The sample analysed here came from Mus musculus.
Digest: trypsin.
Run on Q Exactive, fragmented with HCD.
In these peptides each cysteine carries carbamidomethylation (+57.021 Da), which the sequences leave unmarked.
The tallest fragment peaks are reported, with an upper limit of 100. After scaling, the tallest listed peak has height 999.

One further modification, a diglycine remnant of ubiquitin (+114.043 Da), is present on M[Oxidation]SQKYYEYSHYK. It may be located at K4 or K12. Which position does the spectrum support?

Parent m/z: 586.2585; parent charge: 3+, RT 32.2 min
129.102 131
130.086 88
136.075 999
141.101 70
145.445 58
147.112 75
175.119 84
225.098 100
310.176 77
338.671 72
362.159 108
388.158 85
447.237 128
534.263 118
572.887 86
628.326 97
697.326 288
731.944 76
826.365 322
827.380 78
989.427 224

ion(s): y5 at 697.326, y6 at 826.365 and y7 at 989.427 | fits: K4 | does not fit: K12. The site of modification is K4; the peptide is M[Oxidation]SQK[GG]YYEYSHYK.

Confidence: near certain
What each peak is: 129.102 -> y1-H2O, 130.086 -> y1-NH3, 136.075 -> imm. Y, 147.112 -> y1, 225.098 -> int SH, 310.176 -> y2, 388.158 -> int YSH, 447.237 -> y3, 534.263 -> y4, 697.326 -> y5, 826.365 -> y6, 989.427 -> y7